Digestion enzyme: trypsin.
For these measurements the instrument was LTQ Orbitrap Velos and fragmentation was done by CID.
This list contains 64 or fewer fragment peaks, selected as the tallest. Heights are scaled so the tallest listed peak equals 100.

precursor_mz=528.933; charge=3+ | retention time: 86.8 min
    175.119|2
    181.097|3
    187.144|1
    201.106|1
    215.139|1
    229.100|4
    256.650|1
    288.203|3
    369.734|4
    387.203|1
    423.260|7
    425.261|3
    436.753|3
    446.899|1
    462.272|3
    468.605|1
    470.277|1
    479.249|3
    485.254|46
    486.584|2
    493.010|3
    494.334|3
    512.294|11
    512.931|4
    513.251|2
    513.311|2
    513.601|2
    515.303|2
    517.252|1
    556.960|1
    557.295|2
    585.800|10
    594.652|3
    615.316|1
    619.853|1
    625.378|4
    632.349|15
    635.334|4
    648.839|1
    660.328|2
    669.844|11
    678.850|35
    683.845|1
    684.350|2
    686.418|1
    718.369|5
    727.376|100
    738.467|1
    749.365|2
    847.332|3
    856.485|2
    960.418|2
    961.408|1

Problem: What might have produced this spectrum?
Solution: {"MPSVDGMELLSHLR": "99%"}

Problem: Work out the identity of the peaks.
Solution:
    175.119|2 y1
    181.097|3 n/a
    187.144|1 n/a
    201.106|1 a2
    215.139|1 n/a
    229.100|4 b2
    256.650|1 y4²⁺
    288.203|3 y2
    369.734|4 y6²⁺
    387.203|1 n/a
    423.260|7 n/a
    425.261|3 y3
    436.753|3 n/a
    446.899|1 n/a
    462.272|3 n/a
    468.605|1 n/a
    470.277|1 n/a
    479.249|3 n/a
    485.254|46 y13³⁺
    486.584|2 n/a
    493.010|3 n/a
    494.334|3 n/a
    512.294|11 y4
    512.931|4 n/a
    513.251|2 n/a
    513.311|2 n/a
    513.601|2 n/a
    515.303|2 n/a
    517.252|1 n/a
    556.960|1 n/a
    557.295|2 n/a
    585.800|10 y10²⁺
    594.652|3 n/a
    615.316|1 n/a
    619.853|1 n/a
    625.378|4 y5
    632.349|15 n/a
    635.334|4 y11²⁺
    648.839|1 n/a
    660.328|2 n/a
    669.844|11 y12-H2O²⁺
    678.850|35 y12²⁺
    683.845|1 n/a
    684.350|2 n/a
    686.418|1 n/a
    718.369|5 y13-H2O²⁺
    727.376|100 y13²⁺
    738.467|1 y6
    749.365|2 n/a
    847.332|3 b8
    856.485|2 n/a
    960.418|2 b9
    961.408|1 n/a